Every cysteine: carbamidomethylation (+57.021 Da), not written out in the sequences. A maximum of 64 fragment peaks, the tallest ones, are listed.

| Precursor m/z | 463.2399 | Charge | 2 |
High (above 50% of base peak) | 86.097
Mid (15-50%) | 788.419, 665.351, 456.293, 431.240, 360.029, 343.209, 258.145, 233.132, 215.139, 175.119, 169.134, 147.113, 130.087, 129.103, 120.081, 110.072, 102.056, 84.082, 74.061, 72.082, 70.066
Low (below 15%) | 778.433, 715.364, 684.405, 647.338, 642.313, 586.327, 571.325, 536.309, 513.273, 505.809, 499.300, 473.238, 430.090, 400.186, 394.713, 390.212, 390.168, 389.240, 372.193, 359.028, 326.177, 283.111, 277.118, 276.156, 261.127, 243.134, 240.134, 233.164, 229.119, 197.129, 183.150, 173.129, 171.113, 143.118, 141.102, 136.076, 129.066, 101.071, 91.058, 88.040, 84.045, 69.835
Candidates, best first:
1. M(ox)LEFLEK	almost certain
Molecular formula: C42H68N8O13S
Bond coverage: 6 of 6
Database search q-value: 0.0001
Neutral mass: 924.465 Da
Stretches of unproven order: none
Fragment annotation: 86.097 (imm(L/I)), 431.240 (parent-CH4SO++), 147.113 (y1), 129.103 (y1-H2O), 120.081 (imm(F)), 233.132 (a2), 84.082 (imm(K-NH3)), 130.087 (y1-NH3), 665.351 (y5), 258.145 (y2-H2O), 102.056 (imm(E)), 276.156 (y2), 536.309 (y4), 197.129 (b2-CH4SO), 84.045 (imm(E-H2O)), 261.127 (b2), 389.240 (y3), 647.338 (y5-H2O), 778.433 (y6), 586.327 (b5-CH4SO), 390.168 (b3), 715.364 (b6-CH4SO), 473.238 (b4-CH4SO)
Probably mixed in: EILDLPAR/2 at m/z 463.77, with 175.119 (y1), 243.134 (b2), 343.209 (y3), 456.293 (y4), 571.325 (y5), 684.405 (y6)

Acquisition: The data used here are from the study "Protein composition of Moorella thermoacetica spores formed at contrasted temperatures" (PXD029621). The specimen is from Moorella thermoacetica ATCC 39073. Experimental condition: strain: ATCC 39073; material: spores; treatment: sporulation at 55 °C; medium: meat liver agar; extract: total spore protein extract. Protein digestion was performed with trypsin. Instrument and fragmentation method: Exactive Plus, HCD.